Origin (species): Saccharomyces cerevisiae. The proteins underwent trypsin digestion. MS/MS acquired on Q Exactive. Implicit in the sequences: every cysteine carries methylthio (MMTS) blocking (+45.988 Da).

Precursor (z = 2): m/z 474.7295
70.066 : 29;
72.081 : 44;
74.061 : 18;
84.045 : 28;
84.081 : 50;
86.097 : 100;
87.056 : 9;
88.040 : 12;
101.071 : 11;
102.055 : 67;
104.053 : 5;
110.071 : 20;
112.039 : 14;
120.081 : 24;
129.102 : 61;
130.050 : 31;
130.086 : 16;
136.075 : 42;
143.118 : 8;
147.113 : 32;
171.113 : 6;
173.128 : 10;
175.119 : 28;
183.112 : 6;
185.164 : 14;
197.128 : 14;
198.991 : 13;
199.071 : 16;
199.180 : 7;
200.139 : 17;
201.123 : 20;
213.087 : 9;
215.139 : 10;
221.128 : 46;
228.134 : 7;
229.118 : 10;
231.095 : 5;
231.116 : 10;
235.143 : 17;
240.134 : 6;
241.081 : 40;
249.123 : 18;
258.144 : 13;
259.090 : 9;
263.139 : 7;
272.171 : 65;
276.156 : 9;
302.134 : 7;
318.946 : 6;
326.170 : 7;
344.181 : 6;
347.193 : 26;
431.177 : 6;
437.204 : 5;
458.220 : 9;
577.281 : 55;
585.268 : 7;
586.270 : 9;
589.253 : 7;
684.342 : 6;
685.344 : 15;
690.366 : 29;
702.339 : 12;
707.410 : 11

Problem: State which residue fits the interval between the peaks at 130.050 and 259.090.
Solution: Taking the difference yields 129.040, in agreement with glutamate (E), residue mass 129.043.

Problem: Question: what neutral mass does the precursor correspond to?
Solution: 947.444 Da. Working: subtract the proton mass 1.00728 from the m/z, then multiply by 2.

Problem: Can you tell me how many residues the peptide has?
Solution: Number of residues: 8.

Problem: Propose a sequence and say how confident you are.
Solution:
1. (ac)-SELTEAEK - high, 99%

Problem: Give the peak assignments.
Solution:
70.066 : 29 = none;
72.081 : 44 = none;
74.061 : 18 = Imm-T;
84.045 : 28 = Imm-E-H2O;
84.081 : 50 = Imm-K-NH3;
86.097 : 100 = Imm-L/I;
87.056 : 9 = none;
88.040 : 12 = none;
101.071 : 11 = none;
102.055 : 67 = a1;
104.053 : 5 = none;
110.071 : 20 = none;
112.039 : 14 = none;
120.081 : 24 = none;
129.102 : 61 = y1-H2O;
130.050 : 31 = b1;
130.086 : 16 = y1-NH3;
136.075 : 42 = none;
143.118 : 8 = none;
147.113 : 32 = y1;
171.113 : 6 = none;
173.128 : 10 = none;
175.119 : 28 = none;
183.112 : 6 = none;
185.164 : 14 = none;
197.128 : 14 = none;
198.991 : 13 = none;
199.071 : 16 = none;
199.180 : 7 = none;
200.139 : 17 = none;
201.123 : 20 = none;
213.087 : 9 = none;
215.139 : 10 = none;
221.128 : 46 = none;
228.134 : 7 = none;
229.118 : 10 = none;
231.095 : 5 = a2;
231.116 : 10 = none;
235.143 : 17 = none;
240.134 : 6 = none;
241.081 : 40 = b2-H2O;
249.123 : 18 = none;
258.144 : 13 = y2-H2O;
259.090 : 9 = b2;
263.139 : 7 = none;
272.171 : 65 = none;
276.156 : 9 = y2;
302.134 : 7 = TEA internal;
318.946 : 6 = none;
326.170 : 7 = none;
344.181 : 6 = a3;
347.193 : 26 = y3;
431.177 : 6 = TEAE internal;
437.204 : 5 = none;
458.220 : 9 = y4-H2O;
577.281 : 55 = y5;
585.268 : 7 = none;
586.270 : 9 = none;
589.253 : 7 = none;
684.342 : 6 = none;
685.344 : 15 = none;
690.366 : 29 = y6;
702.339 : 12 = none;
707.410 : 11 = none

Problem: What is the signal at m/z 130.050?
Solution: Ion b1 is the peak at m/z 130.050: the first residue (S), charge 1+.

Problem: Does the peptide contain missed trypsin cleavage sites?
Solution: Zero missed sites.

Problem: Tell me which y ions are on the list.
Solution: y1, y2, y3, y5 and y6.

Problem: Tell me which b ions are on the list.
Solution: b1 and b2.